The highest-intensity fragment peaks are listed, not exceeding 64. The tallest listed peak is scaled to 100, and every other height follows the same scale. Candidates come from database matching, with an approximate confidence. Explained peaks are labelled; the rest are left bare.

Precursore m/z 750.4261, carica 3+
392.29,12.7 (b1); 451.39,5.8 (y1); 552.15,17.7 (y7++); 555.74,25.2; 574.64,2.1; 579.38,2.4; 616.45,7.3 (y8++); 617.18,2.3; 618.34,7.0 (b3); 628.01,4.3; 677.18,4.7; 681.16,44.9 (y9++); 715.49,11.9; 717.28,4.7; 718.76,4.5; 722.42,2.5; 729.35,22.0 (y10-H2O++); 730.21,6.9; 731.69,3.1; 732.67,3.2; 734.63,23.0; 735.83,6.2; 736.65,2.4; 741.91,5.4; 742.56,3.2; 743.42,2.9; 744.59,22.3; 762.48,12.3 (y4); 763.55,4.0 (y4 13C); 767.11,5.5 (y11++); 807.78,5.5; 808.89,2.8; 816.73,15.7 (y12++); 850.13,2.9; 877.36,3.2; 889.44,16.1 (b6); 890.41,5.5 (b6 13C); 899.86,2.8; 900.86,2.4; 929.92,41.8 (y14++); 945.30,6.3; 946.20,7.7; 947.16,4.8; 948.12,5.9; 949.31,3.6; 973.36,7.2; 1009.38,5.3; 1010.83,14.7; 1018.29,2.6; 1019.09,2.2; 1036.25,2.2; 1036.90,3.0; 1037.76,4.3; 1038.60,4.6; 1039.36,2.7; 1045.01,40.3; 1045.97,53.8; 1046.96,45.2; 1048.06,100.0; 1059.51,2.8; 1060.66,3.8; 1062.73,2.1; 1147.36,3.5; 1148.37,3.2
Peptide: [+304.2071]-SPEVGDEEALRPLTK[+304.2071]
ID confidence: almost certain
Competing matches: none in contention
Molecular formula: C86[13C]14H167N21[15N]4O32
Calculated monoisotopic mass: 2248.2560 Da
Explained intensity: 31%
Cleavages seen: 8 of 14
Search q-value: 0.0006
Source protein: Nestin (NES, P48681)
Position in protein: 680-694
Species: Homo sapiens
Precursor neutral mass: 2248.256 Da
Stretches of unproven order: P2-E3, G5-D6, A9-R11, P12-T14

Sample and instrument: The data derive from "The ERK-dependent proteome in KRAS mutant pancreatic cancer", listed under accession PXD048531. Origin (species): Homo sapiens. Proteins were subjected to digestion with trypsin. Spectra were recorded on Orbitrap Fusion Lumos using CID fragmentation. Fragment m/z values are accurate only to about 0.5.